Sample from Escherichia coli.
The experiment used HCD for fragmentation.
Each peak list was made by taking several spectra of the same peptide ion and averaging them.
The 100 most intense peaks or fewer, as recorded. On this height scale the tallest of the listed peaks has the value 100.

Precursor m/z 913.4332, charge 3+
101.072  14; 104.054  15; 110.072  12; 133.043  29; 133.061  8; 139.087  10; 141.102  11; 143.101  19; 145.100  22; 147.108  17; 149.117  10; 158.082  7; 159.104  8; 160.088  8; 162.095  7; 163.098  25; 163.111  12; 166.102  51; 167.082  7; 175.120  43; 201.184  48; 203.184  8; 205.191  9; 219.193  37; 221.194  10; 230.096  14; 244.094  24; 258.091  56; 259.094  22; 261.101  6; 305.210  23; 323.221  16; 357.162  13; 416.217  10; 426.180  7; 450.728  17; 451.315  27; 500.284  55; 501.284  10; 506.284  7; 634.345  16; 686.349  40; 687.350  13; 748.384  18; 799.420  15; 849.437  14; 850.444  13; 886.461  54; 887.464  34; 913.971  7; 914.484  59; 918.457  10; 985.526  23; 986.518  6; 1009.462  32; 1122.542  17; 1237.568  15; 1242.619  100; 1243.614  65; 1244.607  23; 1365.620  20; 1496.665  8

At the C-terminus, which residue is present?
Residue: arginine (R).

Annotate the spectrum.
175.120 [y1], 500.284 [y4], 686.349 [y6], 799.420 [y7], 886.461 [y8], 985.526 [y9], 1242.619 [y11], 506.284 [b2], 634.345 [b3], 748.384 [b4], 849.437 [b5], 1009.462 [b6], 1122.542 [b7], 1237.568 [b8], 1365.620 [b9], 1496.665 [b10], 230.096 [int. PC[Carbamidomethyl]-CO], 244.094 [int. N[Deamidated]Q], 258.091 [int. PC[Carbamidomethyl]], 357.162 [int. QMP], 101.072 [Q immonium], 104.054 [M immonium], 133.043 [C(cam) immonium], 305.210 [whole tag], 259.094 [int. PC[Carbamidomethyl] isotope], 501.284 [y4 isotope], 687.350 [y6 isotope], 850.444 [b5 isotope], 887.464 [y8 isotope], 986.518 [y9 isotope], 1243.614 [y11 isotope], 1244.607 [y11 2nd isotope]

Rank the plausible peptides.
[iTRAQ8plex]-SNQNTC[Carbamidomethyl]IN[Deamidated]QMPC[Carbamidomethyl]VSLGEPVER - 99%

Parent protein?
DNA-directed RNA polymerase subunit beta (rpoB, P0A8V2), residues 759 to 779.

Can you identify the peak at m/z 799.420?
Peak m/z 799.420 -> y7: the last 7 residues (LGEPVER), charge 1+.